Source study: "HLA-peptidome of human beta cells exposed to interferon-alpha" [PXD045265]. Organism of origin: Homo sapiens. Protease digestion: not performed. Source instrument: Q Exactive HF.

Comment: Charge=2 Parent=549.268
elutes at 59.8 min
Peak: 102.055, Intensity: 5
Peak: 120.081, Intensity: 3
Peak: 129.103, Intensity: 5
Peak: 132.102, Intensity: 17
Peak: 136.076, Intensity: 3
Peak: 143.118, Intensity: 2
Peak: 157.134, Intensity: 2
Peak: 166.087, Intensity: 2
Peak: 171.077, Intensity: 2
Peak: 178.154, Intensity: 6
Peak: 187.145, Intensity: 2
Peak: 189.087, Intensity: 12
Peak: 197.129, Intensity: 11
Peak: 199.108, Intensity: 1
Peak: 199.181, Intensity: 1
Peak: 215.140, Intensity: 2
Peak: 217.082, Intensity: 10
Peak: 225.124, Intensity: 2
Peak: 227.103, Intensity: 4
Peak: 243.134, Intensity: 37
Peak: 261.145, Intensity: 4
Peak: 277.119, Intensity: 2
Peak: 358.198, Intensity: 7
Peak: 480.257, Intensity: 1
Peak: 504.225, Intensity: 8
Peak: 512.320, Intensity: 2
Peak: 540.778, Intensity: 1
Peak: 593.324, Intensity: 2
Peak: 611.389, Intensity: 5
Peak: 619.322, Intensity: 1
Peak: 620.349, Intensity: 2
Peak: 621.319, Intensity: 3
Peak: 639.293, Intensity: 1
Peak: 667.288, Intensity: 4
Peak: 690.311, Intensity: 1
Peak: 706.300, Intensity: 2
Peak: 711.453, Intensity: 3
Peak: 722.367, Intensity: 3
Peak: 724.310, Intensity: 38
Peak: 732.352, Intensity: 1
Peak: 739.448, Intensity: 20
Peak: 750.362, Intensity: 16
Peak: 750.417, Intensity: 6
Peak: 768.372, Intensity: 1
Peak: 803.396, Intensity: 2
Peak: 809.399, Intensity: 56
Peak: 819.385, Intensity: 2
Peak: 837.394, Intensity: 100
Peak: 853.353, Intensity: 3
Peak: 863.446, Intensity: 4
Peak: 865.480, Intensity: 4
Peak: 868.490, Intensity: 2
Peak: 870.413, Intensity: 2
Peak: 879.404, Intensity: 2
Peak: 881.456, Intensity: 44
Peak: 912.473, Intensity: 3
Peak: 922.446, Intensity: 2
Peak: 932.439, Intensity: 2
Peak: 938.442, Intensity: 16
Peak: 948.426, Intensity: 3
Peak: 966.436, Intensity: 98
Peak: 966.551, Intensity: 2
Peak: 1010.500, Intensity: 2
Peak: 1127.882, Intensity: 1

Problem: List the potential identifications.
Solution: SEMRYGIEI
Match confidence: 99%

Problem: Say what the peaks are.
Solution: 102.055 (immonium E); 132.102 (y1); 136.076 (immonium Y); 189.087 (a2); 217.082 (b2); 243.134 (y2-H2O); 261.145 (y2); 504.225 (b4); 639.293 (a5); 667.288 (b5); 706.300 (b6-H2O); 724.310 (b6); 750.417 (y6); 809.399 (a7); 819.385 (b7-H2O); 837.394 (b7); 863.446 (y7-H2O); 881.456 (y7); 938.442 (a8); 948.426 (b8-H2O); 966.436 (b8); 1010.500 (y8)

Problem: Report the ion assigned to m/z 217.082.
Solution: The ion at m/z 217.082 is b2, corresponding to the first 2 residues (SE), charge 1+.

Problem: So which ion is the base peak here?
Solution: m/z 837.394 is labelled b7, which refers to the first 7 residues (SEMRYGI), charge 1+.